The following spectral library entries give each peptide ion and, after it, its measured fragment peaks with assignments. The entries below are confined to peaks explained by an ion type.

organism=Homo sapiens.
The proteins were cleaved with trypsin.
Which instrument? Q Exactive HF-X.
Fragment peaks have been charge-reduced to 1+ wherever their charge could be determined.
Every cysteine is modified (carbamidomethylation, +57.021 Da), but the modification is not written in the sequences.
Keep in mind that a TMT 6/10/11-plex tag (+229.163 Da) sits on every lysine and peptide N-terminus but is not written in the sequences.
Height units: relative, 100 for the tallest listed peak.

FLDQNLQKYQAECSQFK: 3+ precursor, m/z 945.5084
    {101.071, 3} (immonium Q)
    {120.081, 4} (immonium F)
    {136.076, 4} (immonium Y)
    {230.171, 100} (intact tag)
    {349.245, 11} (a1)
    {376.277, 22} (y1)
    {377.240, 24} (b1)
    {462.329, 3} (a2)
    {490.324, 9} (b2)
    {523.346, 14} (y2)
    {605.351, 37} (b3)
    {651.404, 4} (y3)
    {733.410, 6} (b4)
    {738.437, 7} (y4)
    {819.459, 2} (a5)
    {847.454, 12} (b5)
    {898.469, 9} (y5)
    {932.544, 2} (a6)
    {960.538, 6} (b6)
    {1027.511, 7} (y6)
    {1088.598, 7} (b7)
    {1098.549, 11} (y7)
    {1209.583, 3} (y8-17)
    {1226.606, 5} (y8)
    {1389.669, 7} (y9)
    {1417.861, 7} (a8)
    {1445.857, 15} (b8)
    {1580.926, 5} (a9)
    {1608.921, 8} (b9)
    {1708.985, 5} (a10)
    {1736.980, 10} (b10)
    {1746.928, 6} (y10)
    {1808.018, 4} (b11)
    {1874.990, 4} (y11)
    {1937.058, 5} (b12)
    {1988.075, 3} (y12)
    {2069.092, 2} (a13)
    {2097.095, 3} (b13)
    {2213.150, 4} (y14-17)
    {2230.175, 7} (y14)
    {2312.178, 3} (b15)
    {2345.203, 3} (y15)
    {2458.276, 4} (y16)
    {2834.520, 45} (precursor)
Confidence: 0.99

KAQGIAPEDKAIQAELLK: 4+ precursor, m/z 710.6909
    {101.071, 5} (immonium Q)
    {230.171, 55} (intact tag)
    {376.277, 28} (y1)
    {489.361, 17} (y2)
    {559.435, 5} (a1)
    {587.430, 9} (b1)
    {602.446, 12} (y3)
    {630.472, 5} (a2)
    {658.466, 5} (b2)
    {731.489, 8} (y4)
    {758.531, 8} (a3)
    {770.426, 6} (int PEDKA)
    {786.526, 15} (b3)
    {802.525, 15} (y5)
    {815.553, 4} (a4)
    {843.548, 33} (b4)
    {913.563, 4} (y6-17)
    {928.637, 34} (a5)
    {930.586, 11} (y6)
    {956.632, 33} (b5)
    {999.674, 6} (a6)
    {1027.670, 38} (b6)
    {1043.669, 6} (y7)
    {1368.793, 18} (b9)
    {1471.966, 15} (y9)
    {1726.053, 11} (b10)
    {1769.096, 7} (a11)
    {1797.089, 23} (b11)
    {1813.090, 22} (y12)
    {1884.126, 11} (y13)
    {1910.174, 15} (b12)
    {1997.217, 4} (y14)
    {2038.232, 18} (b13)
    {2109.271, 12} (b14)
    {2238.314, 23} (b15)
    {2351.399, 8} (b16)
    {2839.752, 100} (precursor)
Confidence: 0.99

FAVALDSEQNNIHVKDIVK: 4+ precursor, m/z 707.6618
    {101.071, 13} (immonium Q)
    {102.055, 13} (immonium E)
    {110.071, 40} (immonium H)
    {120.081, 5} (immonium F)
    {217.082, 6} (int SE)
    {229.094, 5} (int NN)
    {229.119, 8} (int LD)
    {230.171, 85} (intact tag)
    {300.156, 8} (int ALD)
    {376.277, 39} (y1)
    {377.240, 13} (b1)
    {448.277, 30} (b2)
    {475.345, 22} (y2)
    {547.346, 53} (b3)
    {588.430, 22} (y3)
    {618.383, 92} (b4)
    {703.459, 14} (y4)
    {709.420, 5} (int HVKD)
    {731.467, 33} (b5)
    {846.495, 47} (b6)
    {915.517, 11} (b7-18)
    {933.528, 17} (b7)
    {1044.558, 8} (b8-18)
    {1060.715, 58} (y5)
    {1062.570, 14} (b8)
    {1159.785, 58} (y6)
    {1296.844, 100} (y7)
    {1409.929, 19} (y8)
    {1418.712, 7} (b11)
    {1523.972, 15} (y9)
    {1638.015, 18} (y10)
    {1749.051, 15} (y11-17)
Confidence: 0.99

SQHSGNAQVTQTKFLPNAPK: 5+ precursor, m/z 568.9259
    {101.071, 9} (immonium Q)
    {110.072, 33} (immonium H)
    {120.081, 20} (immonium F)
    {212.104, 28} (int PN)
    {230.171, 86} (intact tag)
    {237.169, 36} (y2^2)
    {283.141, 17} (int PNA)
    {376.277, 59} (y1)
    {441.304, 6} (int TK-18)
    {445.262, 12} (b2)
    {459.315, 8} (int TK)
    {473.330, 100} (y2)
    {544.369, 10} (y3)
    {582.321, 20} (b3)
    {587.373, 6} (int QTK)
    {669.355, 8} (b4)
    {688.422, 10} (int TQTK)
    {755.464, 17} (y5)
    {812.422, 9} (a6)
    {840.418, 56} (b6)
    {883.461, 8} (a7)
    {911.456, 70} (b7)
    {1011.521, 19} (a8)
    {1022.488, 12} (b8-17)
    {1039.515, 98} (b8)
    {1110.588, 6} (a9)
    {1138.584, 23} (b9)
    {1221.620, 11} (b10-18)
    {1239.631, 10} (b10)
    {1807.984, 10} (b13-18)
Confidence: 0.99

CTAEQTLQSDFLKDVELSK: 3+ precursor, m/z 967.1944
    {101.071, 4} (immonium Q)
    {120.081, 7} (immonium F)
    {230.171, 100} (intact tag)
    {362.207, 14} (a1)
    {376.277, 22} (y1)
    {390.202, 20} (b1)
    {463.255, 4} (a2)
    {463.309, 20} (y2)
    {491.250, 12} (b2)
    {534.292, 4} (a3)
    {562.287, 14} (b3)
    {576.394, 18} (y3)
    {663.335, 6} (a4)
    {691.330, 23} (b4)
    {705.437, 13} (y4)
    {733.447, 4} (int DFLK)
    {804.506, 20} (y5)
    {819.389, 18} (b5)
    {902.426, 6} (b6-18)
    {919.534, 15} (y6)
    {920.437, 20} (b6)
    {1015.510, 4} (b7-18)
    {1033.520, 9} (b7)
    {1048.545, 10} (b14^2)
    {1161.580, 7} (b8)
    {1276.791, 13} (y7)
    {1389.875, 7} (y8)
    {1536.945, 33} (y9)
    {1739.005, 6} (y11)
    {1867.064, 5} (y12)
    {1980.161, 3} (y13)
    {2081.194, 4} (y14)
    {2195.153, 5} (b15)
    {2209.253, 4} (y15)
    {2324.187, 7} (b16)
    {2510.378, 5} (y18)
    {2899.578, 85} (precursor)
Confidence: 0.99